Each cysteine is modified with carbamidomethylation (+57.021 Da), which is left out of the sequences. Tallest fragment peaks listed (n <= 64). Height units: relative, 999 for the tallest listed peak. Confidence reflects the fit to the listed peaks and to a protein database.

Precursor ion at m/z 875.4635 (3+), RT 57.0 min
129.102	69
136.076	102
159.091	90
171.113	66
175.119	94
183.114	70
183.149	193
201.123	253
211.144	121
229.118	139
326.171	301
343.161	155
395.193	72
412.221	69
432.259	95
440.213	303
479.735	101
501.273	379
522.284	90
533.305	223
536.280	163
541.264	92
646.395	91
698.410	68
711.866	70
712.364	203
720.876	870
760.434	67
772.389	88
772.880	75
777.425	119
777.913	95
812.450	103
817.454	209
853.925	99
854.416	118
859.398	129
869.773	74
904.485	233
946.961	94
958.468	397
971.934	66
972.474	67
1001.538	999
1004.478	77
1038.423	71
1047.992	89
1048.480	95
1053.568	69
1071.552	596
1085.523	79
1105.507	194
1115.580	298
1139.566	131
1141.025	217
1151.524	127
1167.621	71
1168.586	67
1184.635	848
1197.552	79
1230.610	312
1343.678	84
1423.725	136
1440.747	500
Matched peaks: 175.12 y1 +R, 432.26 y4 +GTV, 533.31 y5 +T, 646.40 y6 +I, 760.43 y7 +N, 817.45 y8 +G, 904.49 y9 +S, 1001.54 y10 +P, 501.27 y10²⁺, 1115.58 y11 +N, 1230.61 y12 +D, 1440.75 y14 +PL, 720.88 y14²⁺, 777.43 y15²⁺ +L, 859.40 b8, 958.47 b9 +V, 479.74 b9²⁺, 1071.55 b10 +L, 536.28 b10²⁺, 1184.64 b11 +L, 1423.73 y14-NH3, 711.87 y14-H2O²⁺, 712.36 y14-NH3²⁺, 171.11 internal GL, 183.11 internal TV-H2O, 183.15 internal LP-CO, 201.12 internal TV, 211.14 internal LP, 229.12 internal EV, 326.17 internal PLD, 343.16 internal LDN, 440.21 internal PLDN
Putative peptide: MGLANKDEVLLPLDNPSGNITGTVR (confidence 0.99)
PTMs: none
Theoretical neutral mass: 2623.3640 Da
Precursor error: +1.8 ppm
Explained intensity: 75%
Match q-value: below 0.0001

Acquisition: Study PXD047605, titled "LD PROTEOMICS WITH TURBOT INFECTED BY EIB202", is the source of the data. Sample organism: Scophthalmus maximus. Sample conditions: material: liver lipid droplets; time: 48 hours post-injection; treatment: PBS injection (control). Protein digestion was performed with trypsin. Measured on Q Exactive HF (HCD).